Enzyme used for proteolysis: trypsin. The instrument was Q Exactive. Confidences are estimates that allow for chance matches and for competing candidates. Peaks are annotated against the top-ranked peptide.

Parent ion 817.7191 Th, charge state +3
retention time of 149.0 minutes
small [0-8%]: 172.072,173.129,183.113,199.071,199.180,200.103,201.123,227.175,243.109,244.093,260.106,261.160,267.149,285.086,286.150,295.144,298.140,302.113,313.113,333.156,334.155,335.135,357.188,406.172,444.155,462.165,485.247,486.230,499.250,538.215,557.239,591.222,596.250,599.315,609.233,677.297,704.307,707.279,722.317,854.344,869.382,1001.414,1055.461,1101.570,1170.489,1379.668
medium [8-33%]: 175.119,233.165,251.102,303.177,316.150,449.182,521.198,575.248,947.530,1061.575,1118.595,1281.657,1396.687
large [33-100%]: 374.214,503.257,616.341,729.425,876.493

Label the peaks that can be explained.
175.119 (y1), 303.177 (y2), 374.214 (y3), 503.257 (y4), 616.341 (y5), 729.425 (y6), 876.493 (y7), 947.530 (y8), 1061.575 (y9), 1118.595 (y10), 1281.657 (y11), 1396.687 (y12), 201.123 (b2), 316.150 (b3), 575.248 (b6), 722.317 (b7), 869.382 (b8), 1055.461 (b9), 1170.489 (b10), 286.150 (y2-NH3), 357.188 (y3-NH3), 485.247 (y4-H2O), 486.230 (y4-NH3), 599.315 (y5-NH3), 1101.570 (y10-NH3), 1379.668 (y12-NH3), 183.113 (b2-H2O), 298.140 (b3-H2O), 557.239 (b6-H2O), 704.307 (b7-H2O), 173.129 (a2), 172.072 (internal GN), 199.180 (internal LL-CO), 200.103 (internal AQ), 227.175 (internal LL), 233.165 (internal FL-CO), 243.109 (internal GNA), 244.093 (internal DAG), 260.106 (internal AGM), 261.160 (internal FL), 267.149 (internal FF-CO), 295.144 (internal FF), 302.113 (internal WD), 333.156 (internal NAF), 334.155 (internal FW), 335.135 (internal YGN), 406.172 (internal YGNA), 449.182 (internal FWD), 596.250 (internal FFWD)

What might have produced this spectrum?
#1 LSDAGMFFWDYGNAFLLEAQR (0.99)